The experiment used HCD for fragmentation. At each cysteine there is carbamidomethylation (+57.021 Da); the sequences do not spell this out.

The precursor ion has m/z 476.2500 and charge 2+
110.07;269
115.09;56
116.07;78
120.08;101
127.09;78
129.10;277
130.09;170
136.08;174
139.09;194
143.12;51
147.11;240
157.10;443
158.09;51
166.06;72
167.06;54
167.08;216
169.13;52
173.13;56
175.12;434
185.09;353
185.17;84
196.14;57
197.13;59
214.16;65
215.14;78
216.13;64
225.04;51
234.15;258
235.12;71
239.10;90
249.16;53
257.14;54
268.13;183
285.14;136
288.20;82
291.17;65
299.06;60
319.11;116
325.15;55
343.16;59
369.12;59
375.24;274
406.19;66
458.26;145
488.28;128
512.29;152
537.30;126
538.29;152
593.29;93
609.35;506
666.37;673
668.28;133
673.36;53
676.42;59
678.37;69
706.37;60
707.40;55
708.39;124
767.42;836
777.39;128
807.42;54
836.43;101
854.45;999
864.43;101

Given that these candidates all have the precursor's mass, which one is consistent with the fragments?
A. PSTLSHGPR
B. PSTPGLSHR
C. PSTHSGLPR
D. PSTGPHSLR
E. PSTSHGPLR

D, i.e. PSTGPHSLR.

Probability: 90%
Ions assigned: 110.07 is immonium H, 157.10 is a2, 158.09 is y1-NH3, 167.08 is b2-H2O, 175.12 is y1, 185.09 is b2, 235.12 is internal PH, 268.13 is b3-H2O, 288.20 is y2, 325.15 is b4-H2O, 343.16 is b4, 375.24 is y3, 512.29 is y4, 609.35 is y5, 666.37 is y6, 767.42 is y7, 777.39 is b8, 836.43 is y8-H2O, 854.45 is y8